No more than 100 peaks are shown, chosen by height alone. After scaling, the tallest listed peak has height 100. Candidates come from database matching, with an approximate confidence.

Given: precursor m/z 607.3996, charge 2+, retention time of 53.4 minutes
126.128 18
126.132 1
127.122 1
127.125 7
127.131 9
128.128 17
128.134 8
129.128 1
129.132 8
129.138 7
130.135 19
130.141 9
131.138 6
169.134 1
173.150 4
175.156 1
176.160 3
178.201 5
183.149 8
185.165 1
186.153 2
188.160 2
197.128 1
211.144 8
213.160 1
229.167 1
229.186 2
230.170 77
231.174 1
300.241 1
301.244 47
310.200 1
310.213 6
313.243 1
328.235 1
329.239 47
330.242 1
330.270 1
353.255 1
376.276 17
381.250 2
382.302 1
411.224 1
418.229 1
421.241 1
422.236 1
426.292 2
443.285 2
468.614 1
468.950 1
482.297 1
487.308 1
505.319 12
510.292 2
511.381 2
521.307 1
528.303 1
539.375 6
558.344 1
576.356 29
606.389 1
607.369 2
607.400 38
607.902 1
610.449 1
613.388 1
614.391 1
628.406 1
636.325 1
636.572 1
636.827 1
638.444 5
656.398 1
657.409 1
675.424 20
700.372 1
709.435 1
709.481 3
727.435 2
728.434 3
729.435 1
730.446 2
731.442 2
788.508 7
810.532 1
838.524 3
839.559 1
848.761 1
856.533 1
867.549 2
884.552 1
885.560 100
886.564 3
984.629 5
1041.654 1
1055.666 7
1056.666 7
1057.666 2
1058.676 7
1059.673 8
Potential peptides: {"[TMT6plex]-VPLVAEK[TMT6plex]": "confident, 99%"}
Mods: a TMT 6/10/11-plex tag on the N-terminus and a TMT 6/10/11-plex tag on K7; Precursor error: -0.1 ppm; Intensity explained: 86%; Bond coverage: 6 of 6; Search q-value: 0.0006; Residues whose order the peaks leave open: none
Labelled peaks: y1 376.276, y2 505.319, y3 576.356, y4 675.424, y5 788.508, y6 885.560, y6²⁺ 443.285, b1 329.239, b2 426.292, b3 539.375, b4 638.444, b5 709.481, b6 838.524, y2-H2O 487.308, y3-H2O 558.344, y4-H2O 657.409, y6-H2O 867.549, a1 301.244, a3 511.381, a4 610.449, a6 810.532, precursor²⁺ 607.400, internal-PL-CO 183.149, internal-LV-CO 185.165, internal-PL 211.144, internal-LV 213.160, internal-PLV 310.213, internal-PLVA 381.250, internal-PLVAE 510.292, tag ion 230.170, reporter 126.128, reporter 126.132, reporter 127.122, reporter 127.125, reporter 127.131, reporter 128.128, reporter 128.134, reporter 129.128, reporter 129.132, reporter 129.138, reporter 130.135, reporter 130.141, reporter 131.138, tag ion+i 231.174, b1+i 330.242, precursor²⁺+i 607.902, y6+i 886.564

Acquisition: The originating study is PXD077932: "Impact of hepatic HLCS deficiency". The sample material stems from Mus musculus. Sample conditions: run type: fraction series; material: liver; genotype: Hlcs floxed; time: 24 h fasted; tmt mix: eGFP-injected control and iCre-injected Hlcs liver knockout; fraction: 10. enzyme=trypsin. MS/MS on Orbitrap Fusion Lumos, fragmentation by HCD.